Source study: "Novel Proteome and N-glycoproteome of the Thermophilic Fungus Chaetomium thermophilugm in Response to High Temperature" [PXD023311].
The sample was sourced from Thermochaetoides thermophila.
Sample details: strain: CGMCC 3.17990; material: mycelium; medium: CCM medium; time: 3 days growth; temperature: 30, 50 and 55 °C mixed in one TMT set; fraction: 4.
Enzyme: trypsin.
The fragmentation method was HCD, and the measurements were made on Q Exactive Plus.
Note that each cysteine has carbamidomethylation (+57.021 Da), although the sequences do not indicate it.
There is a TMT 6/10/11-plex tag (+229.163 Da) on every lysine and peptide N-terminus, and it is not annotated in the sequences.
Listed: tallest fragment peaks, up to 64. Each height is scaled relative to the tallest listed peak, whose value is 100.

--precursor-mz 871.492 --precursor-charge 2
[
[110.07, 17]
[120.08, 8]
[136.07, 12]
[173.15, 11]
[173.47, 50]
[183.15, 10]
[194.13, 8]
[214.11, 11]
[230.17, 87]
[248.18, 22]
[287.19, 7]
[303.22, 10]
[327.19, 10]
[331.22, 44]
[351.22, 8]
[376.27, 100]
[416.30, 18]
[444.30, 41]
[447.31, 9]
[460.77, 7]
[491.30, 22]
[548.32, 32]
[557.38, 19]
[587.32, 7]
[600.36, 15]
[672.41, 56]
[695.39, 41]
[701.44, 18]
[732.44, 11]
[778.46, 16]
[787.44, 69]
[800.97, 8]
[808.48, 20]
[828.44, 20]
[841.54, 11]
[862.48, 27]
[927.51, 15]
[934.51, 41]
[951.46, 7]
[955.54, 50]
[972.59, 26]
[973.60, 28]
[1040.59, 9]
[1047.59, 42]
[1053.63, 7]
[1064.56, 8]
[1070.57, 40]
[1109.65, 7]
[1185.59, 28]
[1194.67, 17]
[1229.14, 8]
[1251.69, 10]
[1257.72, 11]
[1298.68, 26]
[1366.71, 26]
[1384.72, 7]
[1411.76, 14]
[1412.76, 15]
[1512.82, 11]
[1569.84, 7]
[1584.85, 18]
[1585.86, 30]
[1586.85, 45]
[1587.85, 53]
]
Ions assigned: y1 +K = 376.27; y2 +N[Deamidated] = 491.30; y3 +G = 548.32; y4 +F = 695.39; y5 +L = 808.48; y6 +F = 955.54; y7 +D = 1070.57; y8 +D = 1185.59; y9 +I = 1298.68; y10 +I = 1411.76; b1 +T = 331.22; b2 +I = 444.30; b3 +I = 557.38; b4 +D = 672.41; b5 +D = 787.44; b6 +F = 934.51; b7 +L = 1047.59; b8 +F = 1194.67; b9 +G = 1251.69; b10 +N[Deamidated] = 1366.71; a1 = 303.22; a2 = 416.30; precursor-H2O(2+) = 862.48; immonium F = 120.08; tag ion = 230.17; y10 iso1 = 1412.76
Peptide candidates:
  TIIDDFLFGN[Deamidated]K (confident)
Mods: deamidation on N10 | Molecular formula: C76[13C]8H130N14[15N]2O23 | Calculated monoisotopic mass: 1740.9704 Da | Cleavages seen: 10 of 10 | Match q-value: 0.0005 | Species: Chaetomium thermophilum | Measured neutral mass: 1740.969 Da | Residues whose order the peaks leave open: none